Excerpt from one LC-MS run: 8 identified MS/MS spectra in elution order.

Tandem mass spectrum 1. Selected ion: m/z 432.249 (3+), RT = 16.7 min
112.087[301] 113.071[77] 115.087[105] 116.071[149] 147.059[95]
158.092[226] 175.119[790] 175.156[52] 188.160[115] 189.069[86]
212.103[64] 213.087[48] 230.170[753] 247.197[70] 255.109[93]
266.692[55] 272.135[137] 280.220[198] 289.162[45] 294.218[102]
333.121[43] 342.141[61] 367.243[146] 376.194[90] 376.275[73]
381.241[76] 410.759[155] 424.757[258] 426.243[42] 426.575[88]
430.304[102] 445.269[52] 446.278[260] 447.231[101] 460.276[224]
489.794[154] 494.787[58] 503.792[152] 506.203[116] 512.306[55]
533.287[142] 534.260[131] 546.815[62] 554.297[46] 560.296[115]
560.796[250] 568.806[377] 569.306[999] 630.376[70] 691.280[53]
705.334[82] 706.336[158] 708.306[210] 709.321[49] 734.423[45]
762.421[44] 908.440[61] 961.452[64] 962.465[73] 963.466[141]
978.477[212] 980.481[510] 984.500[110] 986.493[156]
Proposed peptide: [+229.1629]-K[+229.1629]C[+71.0371]SASNR, probable, 90%
Source protein: Small ribosomal subunit protein eS21 (RPS21, P63220)
Peak identities: y1+ (175.119), y2+ (289.162), y3+ (376.194), y4+ (447.231), y5+ (534.260), y6+ (708.306), b1++ (294.218), b2++ (381.241), b3++ (424.757), b4++ (460.276), b5++ (503.792), y1-NH3+ (158.092), y2-NH3+ (272.135), y6-NH3+ (691.280), b5-H2O++ (494.787), prec-H2O+++ (426.243), prec-NH3+++ (426.575), C[+71.0371]SA internal (333.121), imm. R-NH3 (112.087), tag ion (230.170)

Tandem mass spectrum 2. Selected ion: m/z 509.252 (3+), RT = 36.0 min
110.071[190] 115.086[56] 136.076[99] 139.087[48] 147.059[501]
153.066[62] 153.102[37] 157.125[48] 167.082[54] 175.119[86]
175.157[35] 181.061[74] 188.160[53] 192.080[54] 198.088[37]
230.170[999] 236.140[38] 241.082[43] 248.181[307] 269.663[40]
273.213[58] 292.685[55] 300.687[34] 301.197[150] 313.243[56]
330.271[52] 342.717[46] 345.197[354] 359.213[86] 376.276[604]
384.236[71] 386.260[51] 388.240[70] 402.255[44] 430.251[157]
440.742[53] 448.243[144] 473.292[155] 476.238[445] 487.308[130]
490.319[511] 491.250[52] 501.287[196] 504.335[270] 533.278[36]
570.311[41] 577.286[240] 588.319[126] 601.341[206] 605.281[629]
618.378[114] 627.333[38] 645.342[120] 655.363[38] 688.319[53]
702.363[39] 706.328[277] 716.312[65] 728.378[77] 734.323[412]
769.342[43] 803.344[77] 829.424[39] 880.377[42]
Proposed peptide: [+229.1629]-DMEEC[+71.0371]QNK[+229.1629], probable, 90%
Source protein: Centromere protein K (CENPK, Q9BS16)
Peak identities: y1+ (376.276), y2+ (490.319), y3+ (618.378), b1+ (345.197), b2+ (476.238), b3+ (605.281), b4+ (734.323), y2-NH3+ (473.292), b4-H2O+ (716.312), a2+ (448.243), a3+ (577.286), a4+ (706.328), tag ion (230.170)

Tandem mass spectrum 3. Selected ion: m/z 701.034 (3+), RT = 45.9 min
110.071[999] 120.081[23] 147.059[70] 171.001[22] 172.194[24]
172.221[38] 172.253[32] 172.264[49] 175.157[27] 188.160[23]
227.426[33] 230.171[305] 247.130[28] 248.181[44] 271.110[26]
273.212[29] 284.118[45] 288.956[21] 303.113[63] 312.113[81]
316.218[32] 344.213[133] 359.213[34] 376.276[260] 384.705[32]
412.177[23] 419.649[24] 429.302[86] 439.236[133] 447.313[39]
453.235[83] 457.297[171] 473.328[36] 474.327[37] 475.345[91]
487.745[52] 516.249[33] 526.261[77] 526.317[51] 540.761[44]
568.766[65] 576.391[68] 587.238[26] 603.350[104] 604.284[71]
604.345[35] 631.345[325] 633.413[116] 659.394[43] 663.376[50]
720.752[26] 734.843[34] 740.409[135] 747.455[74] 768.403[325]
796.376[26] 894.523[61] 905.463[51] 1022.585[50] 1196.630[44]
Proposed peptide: [+229.1629]-NIC[+71.0371]HHC[+71.0371]GAFNGTVK[+229.1629], probable, 90%
Source protein: DNA-directed RNA polymerase III subunit RPC1 (POLR3A, O14802)
Peak identities: y1+ (376.276), y2+ (475.345), y3+ (576.391), y4+ (633.413), y5+ (747.455), y6+ (894.523), y8+ (1022.585), y9+ (1196.630), b1+ (344.213), b2+ (457.297), b3+ (631.345), b4+ (768.403), b4++ (384.705), b5+ (905.463), b5++ (453.235), b7++ (568.766), b8++ (604.284), b10++ (734.843), a1+ (316.218), a2+ (429.302), a3+ (603.350), a4+ (740.409), C[+71.0371]H-CO internal (284.118), C[+71.0371]GA internal (303.113), C[+71.0371]H internal (312.113), imm. H (110.071), imm. F (120.081), tag ion (230.171)

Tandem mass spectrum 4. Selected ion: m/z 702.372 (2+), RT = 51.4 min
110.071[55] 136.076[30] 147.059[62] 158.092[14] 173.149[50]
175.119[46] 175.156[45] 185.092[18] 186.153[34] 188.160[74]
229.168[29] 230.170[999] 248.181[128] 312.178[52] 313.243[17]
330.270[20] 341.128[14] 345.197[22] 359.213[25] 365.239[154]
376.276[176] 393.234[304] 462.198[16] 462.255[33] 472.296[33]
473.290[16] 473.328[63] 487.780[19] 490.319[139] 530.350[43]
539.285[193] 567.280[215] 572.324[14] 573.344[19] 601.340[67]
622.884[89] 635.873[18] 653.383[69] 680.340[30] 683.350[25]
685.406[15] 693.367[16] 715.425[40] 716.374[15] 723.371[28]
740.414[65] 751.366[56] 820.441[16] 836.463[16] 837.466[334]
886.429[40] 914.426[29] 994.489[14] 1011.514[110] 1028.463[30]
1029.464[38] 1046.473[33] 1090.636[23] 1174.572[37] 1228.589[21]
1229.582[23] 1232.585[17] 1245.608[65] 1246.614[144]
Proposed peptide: [+229.1629]-YC[+71.0371]PSYNK[+229.1629], probable, 90%
Source protein: Abasic site processing protein HMCES (HMCES, Q96FZ2)
Peak identities: y1+ (376.276), y2+ (490.319), y3+ (653.383), y4+ (740.414), y5+ (837.466), y6+ (1011.514), b1+ (393.234), b2+ (567.280), b4+ (751.366), b5+ (914.426), b6+ (1028.463), y2-NH3+ (473.290), y5-NH3+ (820.441), y6-NH3+ (994.489), a1+ (365.239), a2+ (539.285), a4+ (723.371), a5+ (886.429), prec-H2O++ (693.367), PS internal (185.092), PSYN internal (462.198), imm. Y (136.076), tag ion (230.170), b6+ M+1 (1029.464)

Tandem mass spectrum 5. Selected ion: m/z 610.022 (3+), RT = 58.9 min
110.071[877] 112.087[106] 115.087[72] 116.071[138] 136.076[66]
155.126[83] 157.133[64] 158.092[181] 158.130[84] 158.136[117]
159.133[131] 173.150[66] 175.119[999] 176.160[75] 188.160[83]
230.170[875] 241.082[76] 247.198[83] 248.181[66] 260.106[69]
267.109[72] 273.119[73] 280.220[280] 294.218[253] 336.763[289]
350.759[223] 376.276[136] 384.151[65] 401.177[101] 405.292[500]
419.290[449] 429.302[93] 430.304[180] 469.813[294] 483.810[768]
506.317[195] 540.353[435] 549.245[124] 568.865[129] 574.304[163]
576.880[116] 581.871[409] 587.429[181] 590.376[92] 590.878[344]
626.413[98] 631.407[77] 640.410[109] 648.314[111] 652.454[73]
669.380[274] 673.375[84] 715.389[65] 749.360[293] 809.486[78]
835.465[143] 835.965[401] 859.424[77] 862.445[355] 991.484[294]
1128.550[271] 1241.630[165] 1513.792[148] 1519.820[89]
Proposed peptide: [+229.1629]-K[+229.1629]LHELTVMQDR, secure, 99%
Theoretical neutral mass: 1827.0442 Da; Intensity explained: 61%; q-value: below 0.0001; Source protein: Kinesin-1 heavy chain (KIF5B, P33176)
Peak identities: y1+ (175.119), y4+ (549.245), y5+ (648.314), y6+ (749.360), y7+ (862.445), y8+ (991.484), y9+ (1128.550), y10+ (1241.630), b1+ (587.429), b1++ (294.218), b2++ (350.759), b3++ (419.290), b4++ (483.810), b5++ (540.353), b6++ (590.878), b7++ (640.410), y1-NH3+ (158.092), y2-NH3+ (273.119), y3-NH3+ (401.177), b6-H2O++ (581.871), b7-H2O++ (631.407), MQ internal (260.106), HE internal (267.109), imm. H (110.071), imm. R-NH3 (112.087), tag ion (230.170)

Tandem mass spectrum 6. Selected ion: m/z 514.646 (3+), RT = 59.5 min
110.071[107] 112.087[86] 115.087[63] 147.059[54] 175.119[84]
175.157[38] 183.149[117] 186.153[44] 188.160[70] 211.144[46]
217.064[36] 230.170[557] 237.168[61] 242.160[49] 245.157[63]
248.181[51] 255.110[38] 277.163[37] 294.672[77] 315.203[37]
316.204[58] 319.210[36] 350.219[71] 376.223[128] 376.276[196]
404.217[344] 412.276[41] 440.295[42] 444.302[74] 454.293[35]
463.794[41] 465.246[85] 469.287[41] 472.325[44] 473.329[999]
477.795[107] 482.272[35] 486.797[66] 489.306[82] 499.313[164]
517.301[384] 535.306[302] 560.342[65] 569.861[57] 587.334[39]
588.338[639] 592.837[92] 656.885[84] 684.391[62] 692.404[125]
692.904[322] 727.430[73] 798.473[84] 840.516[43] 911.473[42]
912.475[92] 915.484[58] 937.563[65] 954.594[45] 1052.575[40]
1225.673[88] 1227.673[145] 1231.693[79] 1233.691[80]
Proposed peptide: [+229.1629]-C[+71.0371]LAPIRDPK[+229.1629], probable, 90%
Source protein: Tyrosine-protein kinase JAK1 (JAK1, P23458)
Peak identities: y1+ (376.276), y2+ (473.329), y2++ (237.168), y8++ (569.861), b1+ (404.217), b2+ (517.301), b3+ (588.338), b5+ (798.473), b6++ (477.795), b7++ (535.306), y4-NH3+ (727.430), y5-NH3+ (840.516), b7-NH3+ (1052.575), a1+ (376.223), a2+ (489.306), a3+ (560.342), PI-CO internal (183.149), PI internal (211.144), PIRD internal (482.272), imm. R-NH3 (112.087), tag ion (230.170)

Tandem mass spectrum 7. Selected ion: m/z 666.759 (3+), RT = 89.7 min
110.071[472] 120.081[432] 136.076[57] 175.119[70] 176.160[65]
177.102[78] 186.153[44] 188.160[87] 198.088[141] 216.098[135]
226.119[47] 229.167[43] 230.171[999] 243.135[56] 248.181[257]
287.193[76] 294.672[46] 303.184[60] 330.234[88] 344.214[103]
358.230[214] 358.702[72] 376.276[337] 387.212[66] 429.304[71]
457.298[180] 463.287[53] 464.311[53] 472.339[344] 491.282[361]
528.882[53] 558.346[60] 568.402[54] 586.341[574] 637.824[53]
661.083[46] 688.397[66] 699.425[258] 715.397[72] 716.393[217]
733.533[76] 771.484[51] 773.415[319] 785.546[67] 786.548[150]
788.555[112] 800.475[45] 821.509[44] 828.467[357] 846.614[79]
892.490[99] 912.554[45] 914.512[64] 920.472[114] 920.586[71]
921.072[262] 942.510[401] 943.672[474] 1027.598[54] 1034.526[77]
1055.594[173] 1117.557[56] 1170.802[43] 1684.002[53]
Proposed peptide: [+229.1629]-GAVELENLPLK[+229.1629]K[+229.1629], secure, 99%
Theoretical neutral mass: 1997.2493 Da; Intensity explained: 53%; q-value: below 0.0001; Source protein: Intermembrane lipid transfer protein VPS13D (VPS13D, Q5THJ4)
Peak identities: y1+ (376.276), y2+ (733.533), y3+ (846.614), y4+ (943.672), y4++ (472.339), y5++ (528.882), y6+ (1170.802), y9++ (771.484), b1+ (287.193), b2+ (358.230), b3+ (457.298), b4+ (586.341), b5+ (699.425), b6+ (828.467), b7+ (942.510), b8+ (1055.594), a2+ (330.234), a3+ (429.304), a4+ (558.346), a6+ (800.475), a7+ (914.512), a8+ (1027.598), prec-NH3+++ (661.083), PLK[+229.1629] internal (568.402), tag ion (230.171)

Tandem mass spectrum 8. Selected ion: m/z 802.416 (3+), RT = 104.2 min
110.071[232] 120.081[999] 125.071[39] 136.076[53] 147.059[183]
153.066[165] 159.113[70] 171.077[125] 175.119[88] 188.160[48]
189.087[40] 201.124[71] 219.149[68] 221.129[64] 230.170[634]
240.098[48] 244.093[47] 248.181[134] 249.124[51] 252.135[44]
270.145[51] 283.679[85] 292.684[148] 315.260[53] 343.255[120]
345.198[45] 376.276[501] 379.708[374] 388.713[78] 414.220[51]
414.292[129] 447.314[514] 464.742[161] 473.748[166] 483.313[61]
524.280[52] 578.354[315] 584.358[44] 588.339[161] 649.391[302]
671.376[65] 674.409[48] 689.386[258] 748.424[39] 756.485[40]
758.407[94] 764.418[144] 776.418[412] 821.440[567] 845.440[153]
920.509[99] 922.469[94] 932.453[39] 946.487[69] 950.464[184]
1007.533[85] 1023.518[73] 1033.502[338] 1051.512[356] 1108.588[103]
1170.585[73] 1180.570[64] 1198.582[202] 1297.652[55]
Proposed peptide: [+229.1629]-LAC[+71.0371]TSC[+71.0371]TFVTSVGDAMAK[+229.1629], probable, 90%
Source protein: Pogo transposable element with ZNF domain (POGZ, Q7Z3K3)
Peak identities: y1+ (376.276), y2+ (447.314), y3+ (578.354), y4+ (649.391), y5+ (764.418), y6+ (821.440), y7+ (920.509), y8+ (1007.533), y9+ (1108.588), b1+ (343.255), b2+ (414.292), b3+ (588.339), b4+ (689.386), b5+ (776.418), b6+ (950.464), b7+ (1051.512), b8+ (1198.582), b9+ (1297.652), b4-H2O+ (671.376), b5-H2O+ (758.407), b6-H2O+ (932.453), b7-H2O+ (1033.502), b8-H2O+ (1180.570), a1+ (315.260), a5+ (748.424), a6+ (922.469), a7+ (1023.518), a8+ (1170.585), TS-H2O internal (171.077), TS internal (189.087), VT internal (201.124), TF-CO internal (221.129), GDA internal (244.093), TF internal (249.124), imm. F (120.081), tag ion (230.170)

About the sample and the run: Organism of origin: Homo sapiens. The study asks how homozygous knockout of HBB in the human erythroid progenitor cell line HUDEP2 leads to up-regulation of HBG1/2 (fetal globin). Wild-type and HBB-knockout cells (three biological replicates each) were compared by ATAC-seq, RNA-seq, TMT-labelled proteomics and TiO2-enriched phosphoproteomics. The sample: strain: HUDEP2; material: cells; mixed conditions: wild type and HBB knockout. The sample was digested using trypsin. Instrument: LTQ Orbitrap, HCD.